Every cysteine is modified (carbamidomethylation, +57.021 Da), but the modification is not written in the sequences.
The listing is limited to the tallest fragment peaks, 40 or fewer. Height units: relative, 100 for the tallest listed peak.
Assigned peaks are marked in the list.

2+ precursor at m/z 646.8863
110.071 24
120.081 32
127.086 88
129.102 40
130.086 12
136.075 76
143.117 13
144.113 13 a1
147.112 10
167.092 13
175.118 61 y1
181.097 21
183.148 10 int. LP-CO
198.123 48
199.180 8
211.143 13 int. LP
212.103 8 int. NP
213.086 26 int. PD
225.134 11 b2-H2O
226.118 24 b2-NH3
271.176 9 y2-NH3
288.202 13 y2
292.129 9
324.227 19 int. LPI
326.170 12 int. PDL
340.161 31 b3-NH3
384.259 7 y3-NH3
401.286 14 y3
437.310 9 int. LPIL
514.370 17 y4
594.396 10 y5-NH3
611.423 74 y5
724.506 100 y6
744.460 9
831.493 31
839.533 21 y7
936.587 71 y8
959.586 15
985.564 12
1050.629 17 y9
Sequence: [+43.0058]-KANPDLPILIR
Estimated probability: 0.99
Modified residues: carbamylation on the N-terminus; Molecular formula: C58H101N17O16; Theoretical neutral mass: 1291.7612 Da; Precursor mass error: -2.5 ppm; Share of listed intensity explained: 56%

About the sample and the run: The sample under study is from Homo sapiens. Protease for the digest: trypsin. The peptide ions were fragmented by HCD.